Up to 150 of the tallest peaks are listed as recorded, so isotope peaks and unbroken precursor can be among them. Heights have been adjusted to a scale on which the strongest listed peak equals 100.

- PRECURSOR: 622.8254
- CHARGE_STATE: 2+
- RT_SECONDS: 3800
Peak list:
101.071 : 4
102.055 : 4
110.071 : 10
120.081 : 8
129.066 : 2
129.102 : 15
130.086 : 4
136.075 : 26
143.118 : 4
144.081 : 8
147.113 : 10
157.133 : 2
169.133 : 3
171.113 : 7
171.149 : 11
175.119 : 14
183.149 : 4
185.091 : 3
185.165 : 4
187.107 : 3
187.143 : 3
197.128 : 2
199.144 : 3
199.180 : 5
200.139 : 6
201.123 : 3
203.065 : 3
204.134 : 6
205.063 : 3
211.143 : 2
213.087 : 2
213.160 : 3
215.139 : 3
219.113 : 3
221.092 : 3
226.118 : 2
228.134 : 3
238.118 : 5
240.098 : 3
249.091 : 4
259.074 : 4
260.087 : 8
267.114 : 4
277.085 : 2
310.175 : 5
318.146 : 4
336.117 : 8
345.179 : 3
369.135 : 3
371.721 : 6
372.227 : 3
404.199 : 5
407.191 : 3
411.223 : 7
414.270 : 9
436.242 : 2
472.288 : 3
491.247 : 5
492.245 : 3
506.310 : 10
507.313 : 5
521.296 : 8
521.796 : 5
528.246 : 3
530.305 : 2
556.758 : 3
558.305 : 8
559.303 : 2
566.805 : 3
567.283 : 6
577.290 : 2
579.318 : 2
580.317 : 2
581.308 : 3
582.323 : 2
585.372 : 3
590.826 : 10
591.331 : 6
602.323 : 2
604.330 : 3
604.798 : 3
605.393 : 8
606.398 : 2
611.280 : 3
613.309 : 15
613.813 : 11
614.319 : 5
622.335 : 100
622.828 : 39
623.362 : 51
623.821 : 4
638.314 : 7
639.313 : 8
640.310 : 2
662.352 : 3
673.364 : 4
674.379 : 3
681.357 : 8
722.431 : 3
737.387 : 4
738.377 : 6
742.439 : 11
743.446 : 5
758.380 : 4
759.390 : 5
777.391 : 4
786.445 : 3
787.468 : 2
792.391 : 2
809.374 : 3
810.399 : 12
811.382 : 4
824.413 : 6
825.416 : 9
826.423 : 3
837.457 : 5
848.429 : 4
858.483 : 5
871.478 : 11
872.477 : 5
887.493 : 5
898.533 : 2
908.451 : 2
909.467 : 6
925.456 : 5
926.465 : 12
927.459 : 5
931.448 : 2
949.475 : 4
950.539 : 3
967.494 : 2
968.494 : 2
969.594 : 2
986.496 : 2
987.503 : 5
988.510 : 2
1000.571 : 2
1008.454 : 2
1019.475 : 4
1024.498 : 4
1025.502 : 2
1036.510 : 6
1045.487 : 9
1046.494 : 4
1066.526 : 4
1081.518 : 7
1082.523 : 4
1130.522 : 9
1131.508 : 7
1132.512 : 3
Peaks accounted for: Imm-H (110.071), Imm-F (120.081), y1 (175.119), a2 (267.114), y4 (472.288), y5 (585.372), prec-CH4SO++ (590.826), prec-CH4SO++ 13C (591.331), prec++ (622.828), y6 (722.431), y7 (837.457), y8 (950.539)
Top hit: M[Oxidation]FIDHLSPLR, 80%; or M[Oxidation]FIDHISPLR, 10%
Mass alone cannot separate the I and L versions.
Looks chimeric with: IGM[Oxidation]TSVFSAEGK, 2+, precursor 621.80. Ions: y1 (147.113), b2 (171.113), y2 (204.134), b3 (318.146), y5 (491.247), y6 (638.314), y7 (737.387), y8 (824.413), y9 (925.456)

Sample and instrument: Digestion was done with trypsin. Mass spectrometer Orbitrap Exploris 480, fragmentation HCD.